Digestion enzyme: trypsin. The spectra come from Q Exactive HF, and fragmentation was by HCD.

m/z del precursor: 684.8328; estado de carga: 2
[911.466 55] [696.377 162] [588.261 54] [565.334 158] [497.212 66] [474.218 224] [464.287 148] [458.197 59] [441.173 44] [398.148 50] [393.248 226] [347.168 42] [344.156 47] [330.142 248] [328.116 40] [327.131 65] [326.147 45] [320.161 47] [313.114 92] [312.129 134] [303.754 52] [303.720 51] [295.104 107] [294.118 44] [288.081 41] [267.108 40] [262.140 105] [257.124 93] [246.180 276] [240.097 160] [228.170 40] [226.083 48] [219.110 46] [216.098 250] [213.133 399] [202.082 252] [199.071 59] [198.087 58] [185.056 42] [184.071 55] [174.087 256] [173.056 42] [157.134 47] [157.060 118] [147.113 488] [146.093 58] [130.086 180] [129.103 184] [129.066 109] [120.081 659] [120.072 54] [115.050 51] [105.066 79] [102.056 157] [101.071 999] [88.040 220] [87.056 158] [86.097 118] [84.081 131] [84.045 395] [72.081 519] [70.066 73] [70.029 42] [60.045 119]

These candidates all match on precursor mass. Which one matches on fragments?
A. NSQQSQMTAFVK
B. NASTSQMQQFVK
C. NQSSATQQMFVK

Answer A: NSQQSQMTAFVK.

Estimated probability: 99%
Ions assigned:
- 60.045: imm S
- 72.081: imm V
- 84.045: imm Q-NH3
- 84.081: imm K-NH3
- 87.056: a1
- 101.071: imm Q
- 120.081: imm F
- 129.103: y1-H2O
- 130.086: y1-NH3
- 147.113: y1
- 174.087: a2
- 184.071: b2-H2O
- 185.056: b2-NH3
- 198.087: int SQ-H2O
- 202.082: b2
- 216.098: int SQ
- 219.110: int AF
- 228.170: y2-H2O
- 246.180: y2
- 257.124: int QQ
- 312.129: b3-H2O
- 313.114: b3-NH3
- 320.161: int TAF
- 326.147: int SQQ-H2O
- 330.142: b3
- 344.156: int SQQ
- 393.248: y3
- 441.173: b4-NH3
- 458.197: b4
- 464.287: y4
- 565.334: y5
- 696.377: y6
- 911.466: y8